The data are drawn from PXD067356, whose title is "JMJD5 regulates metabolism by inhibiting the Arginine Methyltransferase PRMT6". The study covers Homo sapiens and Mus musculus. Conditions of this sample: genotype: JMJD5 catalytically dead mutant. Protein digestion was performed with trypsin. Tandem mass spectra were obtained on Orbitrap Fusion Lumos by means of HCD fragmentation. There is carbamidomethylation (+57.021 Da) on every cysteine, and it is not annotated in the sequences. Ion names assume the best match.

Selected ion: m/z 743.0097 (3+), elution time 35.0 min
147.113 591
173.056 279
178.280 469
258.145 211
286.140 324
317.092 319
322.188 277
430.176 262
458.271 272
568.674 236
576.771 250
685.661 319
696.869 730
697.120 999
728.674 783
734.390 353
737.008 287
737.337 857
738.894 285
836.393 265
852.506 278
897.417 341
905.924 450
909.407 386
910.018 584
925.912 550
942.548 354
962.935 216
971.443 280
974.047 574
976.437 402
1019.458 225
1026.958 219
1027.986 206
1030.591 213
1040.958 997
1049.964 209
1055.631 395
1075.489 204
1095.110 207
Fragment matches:
- y1+ +K, 147.113
- y10++, 576.771
- y15++, 905.924
- y16++ +M, 971.443
- y17++ +L, 1027.986
- y17+++, 685.661
- b1+ +(+43.01)-E, 173.056
- b2+ +L, 286.140
- b8+, 1075.489
- b15++, 925.912
- b16++ +T, 976.437
- b17++ +E, 1040.958
- y15-NH3++, 897.417
- y16-NH3++, 962.935
- a2+, 258.145
- p-H2O+++, 737.008
- p-NH3+++, 737.337
Proposed peptide: (+43.01)-ELMPRFEEACGRTTETEK - 40%